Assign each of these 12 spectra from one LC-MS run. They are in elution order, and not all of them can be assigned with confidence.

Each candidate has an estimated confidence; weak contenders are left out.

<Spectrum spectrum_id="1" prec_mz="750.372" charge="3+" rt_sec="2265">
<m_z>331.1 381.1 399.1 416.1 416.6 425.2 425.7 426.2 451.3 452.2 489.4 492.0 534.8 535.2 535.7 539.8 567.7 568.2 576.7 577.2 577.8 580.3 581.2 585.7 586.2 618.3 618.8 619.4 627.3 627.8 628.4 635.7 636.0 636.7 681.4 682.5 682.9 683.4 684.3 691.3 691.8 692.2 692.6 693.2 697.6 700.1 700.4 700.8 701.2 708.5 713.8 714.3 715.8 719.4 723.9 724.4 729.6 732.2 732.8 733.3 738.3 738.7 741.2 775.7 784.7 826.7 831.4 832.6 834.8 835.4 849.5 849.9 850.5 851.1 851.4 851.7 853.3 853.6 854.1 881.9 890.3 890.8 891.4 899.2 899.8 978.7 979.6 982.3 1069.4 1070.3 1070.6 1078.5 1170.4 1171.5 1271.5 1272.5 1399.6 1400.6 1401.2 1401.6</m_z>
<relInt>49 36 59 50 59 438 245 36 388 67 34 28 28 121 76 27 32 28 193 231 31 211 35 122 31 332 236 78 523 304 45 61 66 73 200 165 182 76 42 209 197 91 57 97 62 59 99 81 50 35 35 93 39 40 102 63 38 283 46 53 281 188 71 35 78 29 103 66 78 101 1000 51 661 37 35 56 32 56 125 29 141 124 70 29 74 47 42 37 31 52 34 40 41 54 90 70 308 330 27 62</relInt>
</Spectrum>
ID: (tmtpro)-SDNSC(cam)NSTTQPATEK(tmtpro) at M+1
ID confidence: high, 95%
Could also be: none
Peak assignments: 451.3 = y1, 580.3 = y2, 681.4 = y3, 849.5 = y5, 425.2 = y5^2, 1078.5 = y7, 539.8 = y7^2, 982.3 = b6, 1069.4 = b7, 535.2 = b7^2, 1170.4 = b8, 585.7 = b8^2, 1271.5 = b9, 1399.6 = b10, 700.4 = b10^2, 834.8 = b13^2, 831.4 = y5-H2O, 576.7 = b8-H2O^2, 627.3 = b9-H2O^2, 890.3 = b14-H2O^2, 452.2 = y1 13C, 581.2 = y2 13C, 832.6 = y5-H2O 13C, 1272.5 = b9 13C, 1400.6 = b10 13C

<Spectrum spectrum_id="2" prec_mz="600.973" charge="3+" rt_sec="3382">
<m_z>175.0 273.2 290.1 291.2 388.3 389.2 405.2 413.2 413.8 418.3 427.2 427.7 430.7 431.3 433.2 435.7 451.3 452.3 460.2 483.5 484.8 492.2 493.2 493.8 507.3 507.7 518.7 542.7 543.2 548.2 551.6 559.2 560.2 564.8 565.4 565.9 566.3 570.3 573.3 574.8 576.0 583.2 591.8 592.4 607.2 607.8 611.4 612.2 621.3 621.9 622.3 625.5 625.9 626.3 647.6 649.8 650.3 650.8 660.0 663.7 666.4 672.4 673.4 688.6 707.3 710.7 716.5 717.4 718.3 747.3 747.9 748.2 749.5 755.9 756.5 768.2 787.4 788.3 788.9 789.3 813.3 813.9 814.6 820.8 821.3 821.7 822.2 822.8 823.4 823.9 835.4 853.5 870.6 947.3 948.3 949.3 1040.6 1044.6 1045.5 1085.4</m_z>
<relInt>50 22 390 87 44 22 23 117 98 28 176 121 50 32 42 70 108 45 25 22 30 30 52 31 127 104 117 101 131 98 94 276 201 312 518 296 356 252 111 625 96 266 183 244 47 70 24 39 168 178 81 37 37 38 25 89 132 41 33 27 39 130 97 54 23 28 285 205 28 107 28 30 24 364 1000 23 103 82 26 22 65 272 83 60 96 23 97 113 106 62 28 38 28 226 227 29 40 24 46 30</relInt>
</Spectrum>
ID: (tmtpro)-QLGLHC(cam)DLGPDDR at M+1
ID confidence: very high, 99%
Could also be: none
Peak assignments: 175.0 = y1, 290.1 = y2, 405.2 = y3, 559.2 = y5, 672.4 = y6, 787.4 = y7, 947.3 = y8, 543.2 = y9^2, 433.2 = b1, 716.5 = b4, 853.5 = b5, 427.2 = b5^2, 507.3 = b6^2, 564.8 = b7^2, 621.3 = b8^2, 649.8 = b9^2, 755.9 = b11^2

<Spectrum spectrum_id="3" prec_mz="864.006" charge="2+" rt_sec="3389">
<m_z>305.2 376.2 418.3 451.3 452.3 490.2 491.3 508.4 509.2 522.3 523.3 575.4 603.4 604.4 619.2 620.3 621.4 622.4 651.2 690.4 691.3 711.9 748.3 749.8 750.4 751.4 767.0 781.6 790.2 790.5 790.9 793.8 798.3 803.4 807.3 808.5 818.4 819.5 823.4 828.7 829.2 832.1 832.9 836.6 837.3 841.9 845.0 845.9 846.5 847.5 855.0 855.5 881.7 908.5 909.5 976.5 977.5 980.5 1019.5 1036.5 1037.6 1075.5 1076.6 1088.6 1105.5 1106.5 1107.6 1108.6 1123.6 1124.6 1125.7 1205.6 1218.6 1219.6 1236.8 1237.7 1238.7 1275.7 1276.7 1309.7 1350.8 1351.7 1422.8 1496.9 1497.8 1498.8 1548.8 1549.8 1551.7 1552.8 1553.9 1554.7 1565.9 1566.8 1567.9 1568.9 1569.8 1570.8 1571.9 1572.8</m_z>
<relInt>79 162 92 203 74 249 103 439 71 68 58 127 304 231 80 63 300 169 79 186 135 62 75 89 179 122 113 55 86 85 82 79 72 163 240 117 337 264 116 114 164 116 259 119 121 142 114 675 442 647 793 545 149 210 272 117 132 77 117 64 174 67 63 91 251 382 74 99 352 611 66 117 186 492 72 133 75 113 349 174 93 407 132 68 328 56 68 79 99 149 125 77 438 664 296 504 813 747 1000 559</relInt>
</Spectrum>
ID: (tmtpro)-ANISQGTELGK(tmtpro) at M+1
ID confidence: very high, 98%
Could also be: none
Peak assignments: 451.3 = y1, 508.4 = y2, 621.4 = y3, 750.4 = y4, 908.5 = y6, 1036.5 = y7, 1123.6 = y8, 1236.8 = y9, 1350.8 = y10, 376.2 = b1, 490.2 = b2, 603.4 = b3, 690.4 = b4, 818.4 = b5, 976.5 = b7, 1105.5 = b8, 1218.6 = b9, 1275.7 = b10, 1088.6 = b8-NH3, 575.4 = a3, 790.5 = a5, 855.0 = precursor-H2O^2, 452.3 = y1 13C, 491.3 = b2 13C, 509.2 = y2 13C

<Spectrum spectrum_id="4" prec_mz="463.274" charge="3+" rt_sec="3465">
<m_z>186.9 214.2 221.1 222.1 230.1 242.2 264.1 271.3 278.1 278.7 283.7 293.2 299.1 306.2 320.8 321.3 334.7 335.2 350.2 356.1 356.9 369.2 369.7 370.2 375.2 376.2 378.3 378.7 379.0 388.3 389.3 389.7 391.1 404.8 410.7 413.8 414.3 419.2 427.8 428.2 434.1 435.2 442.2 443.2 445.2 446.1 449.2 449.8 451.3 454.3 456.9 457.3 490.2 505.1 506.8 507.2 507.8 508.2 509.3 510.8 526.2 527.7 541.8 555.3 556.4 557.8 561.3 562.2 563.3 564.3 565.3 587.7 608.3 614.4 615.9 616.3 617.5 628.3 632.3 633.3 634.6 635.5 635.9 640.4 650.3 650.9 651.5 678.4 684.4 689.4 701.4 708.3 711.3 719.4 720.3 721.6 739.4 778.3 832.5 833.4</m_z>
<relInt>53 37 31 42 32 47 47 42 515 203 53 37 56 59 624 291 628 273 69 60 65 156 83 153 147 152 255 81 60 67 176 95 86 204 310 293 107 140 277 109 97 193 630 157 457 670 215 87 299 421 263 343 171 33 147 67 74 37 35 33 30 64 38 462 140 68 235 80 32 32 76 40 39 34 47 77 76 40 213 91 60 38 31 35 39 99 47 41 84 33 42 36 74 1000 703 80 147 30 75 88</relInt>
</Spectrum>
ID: (tmtpro)-HLISAADLSR at M+1
ID confidence: very high, 99%
Could also be: none
Peak assignments: 375.2 = y3, 490.2 = y4, 561.3 = y5, 632.3 = y6, 719.4 = y7, 832.5 = y8, 442.2 = b1, 555.3 = b2, 278.1 = b2^2, 334.7 = b3^2, 378.3 = b4^2, 413.8 = b5^2, 449.2 = b6^2, 506.8 = b7^2, 404.8 = b5-H2O^2, 640.4 = a3, 443.2 = b1 13C, 556.4 = b2 13C, 562.2 = y5 13C, 633.3 = y6 13C

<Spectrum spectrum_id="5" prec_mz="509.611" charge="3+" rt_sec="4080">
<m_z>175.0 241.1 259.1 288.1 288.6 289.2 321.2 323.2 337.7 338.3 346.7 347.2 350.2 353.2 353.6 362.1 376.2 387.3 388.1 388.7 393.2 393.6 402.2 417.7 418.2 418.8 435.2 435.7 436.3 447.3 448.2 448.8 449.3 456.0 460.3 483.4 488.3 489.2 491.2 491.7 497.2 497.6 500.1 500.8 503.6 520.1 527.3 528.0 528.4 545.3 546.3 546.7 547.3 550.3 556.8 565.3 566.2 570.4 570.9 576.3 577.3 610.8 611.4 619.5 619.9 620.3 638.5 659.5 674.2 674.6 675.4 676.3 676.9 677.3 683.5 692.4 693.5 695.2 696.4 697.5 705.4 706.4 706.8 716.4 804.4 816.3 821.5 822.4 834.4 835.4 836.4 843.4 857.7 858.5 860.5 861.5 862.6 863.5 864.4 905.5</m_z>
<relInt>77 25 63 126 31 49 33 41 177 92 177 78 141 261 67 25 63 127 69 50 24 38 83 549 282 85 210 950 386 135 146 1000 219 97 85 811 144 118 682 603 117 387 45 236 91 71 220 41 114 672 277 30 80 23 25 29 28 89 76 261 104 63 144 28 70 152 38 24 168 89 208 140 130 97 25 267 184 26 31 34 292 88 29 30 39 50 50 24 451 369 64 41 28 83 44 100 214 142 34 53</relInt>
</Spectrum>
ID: (tmtpro)-AAEEEFGTVLR at M+1
ID confidence: very high, 99%
Could also be: none
Peak assignments: 175.0 = y1, 288.1 = y2, 387.3 = y3, 488.3 = y4, 545.3 = y5, 692.4 = y6, 346.7 = y6^2, 821.5 = y7, 376.2 = b1, 447.3 = b2, 576.3 = b3, 705.4 = b4, 834.4 = b5, 417.7 = b5^2, 491.2 = b6^2, 570.4 = b8^2, 676.9 = b10^2, 503.6 = precursor-H2O^3, 546.3 = y5 13C, 577.3 = b3 13C, 706.4 = b4 13C, 822.4 = y7 13C

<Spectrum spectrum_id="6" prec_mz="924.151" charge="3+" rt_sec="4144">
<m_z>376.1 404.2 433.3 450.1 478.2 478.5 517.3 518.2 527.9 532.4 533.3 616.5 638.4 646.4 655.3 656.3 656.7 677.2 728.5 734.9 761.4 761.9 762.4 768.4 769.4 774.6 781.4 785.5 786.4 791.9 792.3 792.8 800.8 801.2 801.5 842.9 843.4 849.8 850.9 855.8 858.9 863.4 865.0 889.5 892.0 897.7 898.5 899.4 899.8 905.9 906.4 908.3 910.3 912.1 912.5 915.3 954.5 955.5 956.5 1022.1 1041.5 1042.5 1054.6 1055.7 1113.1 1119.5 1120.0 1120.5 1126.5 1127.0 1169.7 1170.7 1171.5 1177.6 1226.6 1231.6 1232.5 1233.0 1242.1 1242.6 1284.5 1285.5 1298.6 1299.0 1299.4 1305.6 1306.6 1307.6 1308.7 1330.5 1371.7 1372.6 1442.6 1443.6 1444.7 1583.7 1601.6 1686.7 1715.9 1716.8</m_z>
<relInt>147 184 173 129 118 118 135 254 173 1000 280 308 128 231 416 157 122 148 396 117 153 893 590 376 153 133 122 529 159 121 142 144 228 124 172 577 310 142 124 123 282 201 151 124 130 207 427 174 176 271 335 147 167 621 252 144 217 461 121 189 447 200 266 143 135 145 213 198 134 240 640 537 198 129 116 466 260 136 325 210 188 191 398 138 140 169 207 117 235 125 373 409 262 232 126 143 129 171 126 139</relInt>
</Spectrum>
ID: (tmtpro)-AGVPVGLGVDGTASN(deam)ESGELHTELR
ID confidence: moderate, 75%
Could also be: (tmtpro)-AGVPVGLGVDGTASNESGELHTELR at M+1, very low, 10%
Peak assignments under the best match: 518.2 = y4, 655.3 = y5, 768.4 = y6, 954.5 = y8, 1041.5 = y9, 1285.5 = y11, 1372.6 = y12, 858.9 = y16^2, 908.3 = y17^2, 1022.1 = y20^2, 1120.0 = y22^2, 376.1 = b1, 433.3 = b2, 532.4 = b3, 728.5 = b5, 785.5 = b6, 898.5 = b7, 955.5 = b8, 1054.6 = b9, 1127.0 = b21^2, 1177.6 = b22^2, 1242.1 = b23^2, 1298.6 = b24^2, 1169.7 = y23^2 or b10, 533.3 = b3 13C, 656.3 = y5 13C, 769.4 = y6 13C, 786.4 = b6 13C, 899.4 = b7 13C, 956.5 = b8 13C, 1042.5 = y9 13C, 1055.7 = b9 13C

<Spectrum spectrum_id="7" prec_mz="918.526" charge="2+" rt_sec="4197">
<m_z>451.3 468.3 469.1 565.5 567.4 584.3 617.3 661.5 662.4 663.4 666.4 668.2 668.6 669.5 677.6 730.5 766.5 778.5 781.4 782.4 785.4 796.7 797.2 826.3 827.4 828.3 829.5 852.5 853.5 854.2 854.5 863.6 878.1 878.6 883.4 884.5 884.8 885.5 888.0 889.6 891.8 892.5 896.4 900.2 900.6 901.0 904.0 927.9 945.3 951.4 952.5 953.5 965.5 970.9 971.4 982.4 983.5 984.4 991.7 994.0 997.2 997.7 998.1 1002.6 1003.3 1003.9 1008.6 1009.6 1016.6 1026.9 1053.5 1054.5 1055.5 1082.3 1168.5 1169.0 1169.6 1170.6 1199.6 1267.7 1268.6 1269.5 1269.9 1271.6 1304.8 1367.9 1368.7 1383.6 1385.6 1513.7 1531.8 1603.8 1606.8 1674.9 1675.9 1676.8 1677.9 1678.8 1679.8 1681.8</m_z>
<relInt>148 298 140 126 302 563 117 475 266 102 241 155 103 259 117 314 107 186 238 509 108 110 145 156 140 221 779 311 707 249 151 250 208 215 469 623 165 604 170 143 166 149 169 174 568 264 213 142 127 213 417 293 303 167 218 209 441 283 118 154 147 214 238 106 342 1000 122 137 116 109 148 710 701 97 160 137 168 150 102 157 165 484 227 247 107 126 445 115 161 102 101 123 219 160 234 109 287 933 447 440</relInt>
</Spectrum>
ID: (tmtpro)-YVTIAVGC(cam)TGGK(tmtpro) at M+2
ID confidence: high, 90%
Could also be: none
Peak assignments: 451.3 = y1, 666.4 = y4, 826.3 = y5, 883.4 = y6, 982.4 = y7, 1053.5 = y8, 584.3 = y9^2, 1267.7 = y10, 468.3 = b1, 567.4 = b2, 781.4 = b4, 852.5 = b5, 1008.6 = b7, 1168.5 = b8

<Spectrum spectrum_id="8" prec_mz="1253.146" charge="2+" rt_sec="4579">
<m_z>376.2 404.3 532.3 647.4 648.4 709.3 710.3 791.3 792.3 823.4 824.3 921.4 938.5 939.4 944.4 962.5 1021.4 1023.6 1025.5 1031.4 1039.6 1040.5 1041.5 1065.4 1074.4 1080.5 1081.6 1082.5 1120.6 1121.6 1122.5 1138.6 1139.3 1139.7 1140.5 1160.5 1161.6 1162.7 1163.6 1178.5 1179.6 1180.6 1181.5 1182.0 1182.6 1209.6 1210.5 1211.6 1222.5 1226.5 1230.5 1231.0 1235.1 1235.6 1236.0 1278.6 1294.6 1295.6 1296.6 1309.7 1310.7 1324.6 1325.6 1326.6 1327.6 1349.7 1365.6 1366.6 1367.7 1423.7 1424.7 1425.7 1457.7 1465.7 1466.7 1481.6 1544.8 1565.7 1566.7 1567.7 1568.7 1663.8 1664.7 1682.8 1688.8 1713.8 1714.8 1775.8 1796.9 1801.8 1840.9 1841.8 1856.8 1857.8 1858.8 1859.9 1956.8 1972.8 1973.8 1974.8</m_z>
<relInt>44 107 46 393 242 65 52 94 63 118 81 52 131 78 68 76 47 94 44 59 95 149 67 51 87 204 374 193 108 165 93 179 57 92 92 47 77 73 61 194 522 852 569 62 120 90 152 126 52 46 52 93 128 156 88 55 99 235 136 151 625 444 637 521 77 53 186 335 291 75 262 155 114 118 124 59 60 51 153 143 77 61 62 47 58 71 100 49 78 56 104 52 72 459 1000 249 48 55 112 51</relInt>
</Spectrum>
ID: (tmtpro)-VQDGSFTVADVGSLN(deam)GTYVNR at M+1
ID confidence: moderate, 75%
Could also be: (tmtpro)-VQDGSFTVADVGSLNGTYVN(deam)R at M+1, very low, 10%; something else, very low, 15%
Peak assignments under the best match: 709.3 = y6, 1081.6 = y10, 1180.6 = y11, 1295.6 = y12, 1366.6 = y13, 1465.7 = y14, 1566.7 = y15, 1713.8 = y16, 1857.8 = y18, 1972.8 = y19, 404.3 = b1, 532.3 = b2, 647.4 = b3, 791.3 = b5, 938.5 = b6, 1039.6 = b7, 1138.6 = b8, 1209.6 = b9, 1324.6 = b10, 1423.7 = b11, 1278.6 = y12-NH3, 1349.7 = y13-NH3, 1840.9 = y18-NH3, 921.4 = b6-NH3, 1021.4 = b7-H2O, 1120.6 = b8-H2O, 1121.6 = b8-NH3, 1663.8 = b14-NH3, 376.2 = a1, 939.4 = b6 13C, 1082.5 = y10 13C, 1122.5 = b8-NH3 13C, 1181.5 = y11 13C, 1296.6 = y12 13C, 1367.7 = y13 13C, 1466.7 = y14 13C, 1664.7 = b14-NH3 13C, 1841.8 = y18-NH3 13C

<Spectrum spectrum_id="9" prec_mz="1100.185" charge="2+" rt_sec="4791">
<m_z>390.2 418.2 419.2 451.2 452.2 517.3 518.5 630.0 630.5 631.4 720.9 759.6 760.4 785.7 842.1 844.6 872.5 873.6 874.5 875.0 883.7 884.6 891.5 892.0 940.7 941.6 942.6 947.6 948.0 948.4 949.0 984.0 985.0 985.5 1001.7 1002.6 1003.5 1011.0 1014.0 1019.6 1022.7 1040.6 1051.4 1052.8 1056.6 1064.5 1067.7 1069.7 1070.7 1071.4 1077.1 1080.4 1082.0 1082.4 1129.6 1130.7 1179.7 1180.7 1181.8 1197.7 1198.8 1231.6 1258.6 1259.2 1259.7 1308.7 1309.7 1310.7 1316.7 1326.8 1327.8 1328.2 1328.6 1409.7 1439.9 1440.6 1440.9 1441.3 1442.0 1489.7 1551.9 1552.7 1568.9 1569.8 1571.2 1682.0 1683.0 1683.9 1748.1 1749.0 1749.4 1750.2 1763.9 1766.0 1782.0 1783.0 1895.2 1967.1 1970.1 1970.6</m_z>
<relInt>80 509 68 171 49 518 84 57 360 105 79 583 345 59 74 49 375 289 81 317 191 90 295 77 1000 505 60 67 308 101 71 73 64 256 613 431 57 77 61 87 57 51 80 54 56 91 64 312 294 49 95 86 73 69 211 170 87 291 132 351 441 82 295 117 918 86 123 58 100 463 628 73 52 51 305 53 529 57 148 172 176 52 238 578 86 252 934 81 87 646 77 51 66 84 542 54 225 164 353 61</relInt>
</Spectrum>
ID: (tmtpro)-LVLELEQEGK(tmtpro)K(tmtpro) at M+1
ID confidence: high, 95%
Could also be: (tmtpro)-LVLELEQ(deam)EGK(tmtpro)K(tmtpro), very low, 5%
Peak assignments under the best match: 451.2 = y1, 883.7 = y2, 940.7 = y3, 1069.7 = y4, 1197.7 = y5, 1326.8 = y6, 1439.9 = y7, 1568.9 = y8, 1682.0 = y9, 418.2 = b1, 517.3 = b2, 630.5 = b3, 759.6 = b4, 872.5 = b5, 1001.7 = b6, 1129.6 = b7, 1258.6 = b8, 1748.1 = b10, 1179.7 = y5-H2O, 1180.7 = y5-NH3, 1308.7 = y6-H2O, 1309.7 = y6-NH3, 1551.9 = y8-NH3, 1763.9 = y10-NH3, 390.2 = a1, 844.6 = a5, 419.2 = b1 13C, 452.2 = y1 13C, 518.5 = b2 13C, 631.4 = b3 13C, 760.4 = b4 13C, 884.6 = y2 13C, 941.6 = y3 13C, 1002.6 = b6 13C, 1130.7 = b7 13C, 1181.8 = y5-NH3 13C, 1310.7 = y6-NH3 13C, 1552.7 = y8-NH3 13C

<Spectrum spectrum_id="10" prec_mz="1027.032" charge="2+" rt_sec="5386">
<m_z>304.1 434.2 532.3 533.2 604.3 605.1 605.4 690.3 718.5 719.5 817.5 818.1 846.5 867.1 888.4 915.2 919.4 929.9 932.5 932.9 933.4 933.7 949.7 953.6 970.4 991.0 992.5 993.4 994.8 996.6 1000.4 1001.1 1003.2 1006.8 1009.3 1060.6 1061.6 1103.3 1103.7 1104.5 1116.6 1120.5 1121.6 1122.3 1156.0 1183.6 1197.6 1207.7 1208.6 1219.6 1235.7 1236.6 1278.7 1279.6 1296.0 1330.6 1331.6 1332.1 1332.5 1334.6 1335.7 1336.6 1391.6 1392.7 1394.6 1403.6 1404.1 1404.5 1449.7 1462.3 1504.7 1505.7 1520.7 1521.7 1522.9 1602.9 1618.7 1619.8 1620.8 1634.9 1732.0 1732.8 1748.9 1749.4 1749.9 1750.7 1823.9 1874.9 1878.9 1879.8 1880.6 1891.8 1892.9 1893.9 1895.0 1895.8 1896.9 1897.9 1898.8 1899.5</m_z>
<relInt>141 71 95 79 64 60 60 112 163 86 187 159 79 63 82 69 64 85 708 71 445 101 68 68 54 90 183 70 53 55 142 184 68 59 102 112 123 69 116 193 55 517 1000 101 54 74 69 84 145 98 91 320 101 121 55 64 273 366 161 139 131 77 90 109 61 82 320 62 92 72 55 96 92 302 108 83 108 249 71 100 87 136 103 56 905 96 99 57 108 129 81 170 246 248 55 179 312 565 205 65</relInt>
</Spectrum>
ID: (tmtpro)-ENGLVDQ(deam)FALELDER
ID confidence: high, 90%
Could also be: none
Peak assignments: 304.1 = y2, 532.3 = y4, 992.5 = y8, 1121.6 = y9, 1236.6 = y10, 1505.7 = y13, 1619.8 = y14, 434.2 = b1, 718.5 = b4, 817.5 = b5, 932.5 = b6, 1061.6 = b7, 1208.6 = b8, 1279.6 = b9, 1392.7 = b10, 1521.7 = b11, 1634.9 = b12, 1749.9 = b13, 1878.9 = b14, 1104.5 = y9-NH3, 1219.6 = y10-NH3, 1504.7 = b11-NH3, 1732.8 = b13-NH3, 690.3 = a4, 719.5 = b4 13C, 993.4 = y8 13C, 1522.9 = b11 13C, 1620.8 = y14 13C, 1879.8 = b14 13C

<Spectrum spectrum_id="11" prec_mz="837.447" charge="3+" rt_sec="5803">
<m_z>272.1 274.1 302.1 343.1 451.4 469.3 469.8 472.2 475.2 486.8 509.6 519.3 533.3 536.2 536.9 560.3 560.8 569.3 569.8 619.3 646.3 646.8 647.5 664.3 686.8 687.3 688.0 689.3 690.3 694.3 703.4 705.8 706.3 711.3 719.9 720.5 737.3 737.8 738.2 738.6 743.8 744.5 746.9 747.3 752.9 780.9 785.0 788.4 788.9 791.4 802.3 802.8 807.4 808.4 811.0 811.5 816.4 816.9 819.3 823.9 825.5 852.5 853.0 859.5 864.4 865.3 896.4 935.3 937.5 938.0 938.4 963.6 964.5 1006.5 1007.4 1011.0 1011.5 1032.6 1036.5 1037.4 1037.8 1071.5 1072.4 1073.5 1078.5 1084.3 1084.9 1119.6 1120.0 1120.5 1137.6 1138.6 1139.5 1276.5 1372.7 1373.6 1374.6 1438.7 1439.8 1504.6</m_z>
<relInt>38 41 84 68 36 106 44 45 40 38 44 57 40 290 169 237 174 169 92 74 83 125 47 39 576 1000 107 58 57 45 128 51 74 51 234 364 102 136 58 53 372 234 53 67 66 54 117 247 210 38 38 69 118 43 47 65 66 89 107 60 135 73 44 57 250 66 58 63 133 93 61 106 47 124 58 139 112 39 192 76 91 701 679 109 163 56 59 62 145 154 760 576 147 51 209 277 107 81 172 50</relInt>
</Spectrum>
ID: (tmtpro)-ADLVLFDPETVAAGSTFEAPR
ID confidence: high, 90%
Could also be: none
Peak assignments: 272.1 = y2, 343.1 = y3, 472.2 = y4, 619.3 = y5, 720.5 = y6, 807.4 = y7, 864.4 = y8, 935.3 = y9, 1006.5 = y10, 816.4 = b5, 963.6 = b6, 1078.5 = b7, 1504.6 = b11, 752.9 = b11^2, 788.4 = b12^2, 823.9 = b13^2, 852.5 = b14^2, 1120.5 = b19^2, 743.8 = b11-H2O^2, 937.5 = b16-H2O^2, 703.4 = b4 or b10^2, 1011.0 = y19^2 or b17-H2O^2, 808.4 = y7 13C, 865.3 = y8 13C, 964.5 = b6 13C, 1007.4 = y10 13C

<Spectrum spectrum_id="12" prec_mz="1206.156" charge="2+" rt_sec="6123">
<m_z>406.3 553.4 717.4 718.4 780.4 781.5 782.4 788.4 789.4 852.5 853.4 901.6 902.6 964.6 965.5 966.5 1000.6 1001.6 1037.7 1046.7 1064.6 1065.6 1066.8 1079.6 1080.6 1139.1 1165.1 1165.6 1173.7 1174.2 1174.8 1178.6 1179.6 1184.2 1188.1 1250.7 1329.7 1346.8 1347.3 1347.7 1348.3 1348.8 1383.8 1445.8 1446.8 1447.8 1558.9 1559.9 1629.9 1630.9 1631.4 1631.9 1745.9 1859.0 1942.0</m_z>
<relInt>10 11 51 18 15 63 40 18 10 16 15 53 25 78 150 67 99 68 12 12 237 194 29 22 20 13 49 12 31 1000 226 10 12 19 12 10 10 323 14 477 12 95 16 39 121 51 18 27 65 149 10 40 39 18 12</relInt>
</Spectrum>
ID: (tmtpro)-TM(ox)LDALVPAVDALGTSFAAAR at M+1
ID confidence: very high, 99%
Could also be: none
Peak assignments: 780.4 = y8, 964.6 = y10, 1079.6 = y11, 1346.8 = y14, 1445.8 = y15, 1629.9 = y17, 406.3 = b1, 781.5 = b4, 852.5 = b5, 965.5 = b6, 1064.6 = b7, 1446.8 = b11, 1630.9 = b13, 782.4 = b4 13C, 966.5 = b6 13C, 1065.6 = b7 13C, 1447.8 = b11 13C

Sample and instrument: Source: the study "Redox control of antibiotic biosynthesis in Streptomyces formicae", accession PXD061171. Biological source: Streptomyces formicae. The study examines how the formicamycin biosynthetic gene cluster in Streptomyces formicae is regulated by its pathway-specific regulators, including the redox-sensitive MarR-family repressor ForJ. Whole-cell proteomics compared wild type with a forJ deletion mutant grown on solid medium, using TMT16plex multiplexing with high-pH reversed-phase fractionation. Sample conditions: material: whole-cell biomass; medium: SFM agar; time: 5 days growth. Proteins were proteolysed with trypsin. Instrument: Orbitrap Eclipse (fragmentation by CID). Fragment masses are of low resolution, good to about 0.5 m/z.